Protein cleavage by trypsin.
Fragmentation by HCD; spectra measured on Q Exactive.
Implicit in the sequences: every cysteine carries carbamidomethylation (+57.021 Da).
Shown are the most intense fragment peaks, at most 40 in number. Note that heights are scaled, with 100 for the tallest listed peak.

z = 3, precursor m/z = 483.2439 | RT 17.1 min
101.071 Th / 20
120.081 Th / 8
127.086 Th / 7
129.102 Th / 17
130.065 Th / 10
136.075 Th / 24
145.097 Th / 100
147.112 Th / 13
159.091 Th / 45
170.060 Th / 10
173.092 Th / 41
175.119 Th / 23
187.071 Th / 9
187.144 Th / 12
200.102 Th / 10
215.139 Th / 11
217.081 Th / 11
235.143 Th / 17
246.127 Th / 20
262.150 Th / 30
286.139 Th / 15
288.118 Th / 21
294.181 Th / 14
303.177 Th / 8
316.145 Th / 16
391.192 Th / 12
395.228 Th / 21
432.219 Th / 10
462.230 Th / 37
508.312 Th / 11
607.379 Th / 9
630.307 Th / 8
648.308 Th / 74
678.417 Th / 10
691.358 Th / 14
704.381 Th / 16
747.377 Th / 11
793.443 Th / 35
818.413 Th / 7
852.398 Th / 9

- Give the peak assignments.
  y5: 648.308
immonium W: 159.091
y4: 462.230
y2: 262.150
y1: 175.119
internal SEA: 288.118
immonium Q: 101.071
y5-NH3++: 316.145
y3: 391.192
a2: 187.144
y6: 747.377
b2: 215.139
b6: 630.307
y7: 818.413

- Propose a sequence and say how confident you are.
  LTSEAQAVWAESR
P(correct): 99%

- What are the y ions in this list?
  y1, y2, y3, y4, y5, y6 and y7.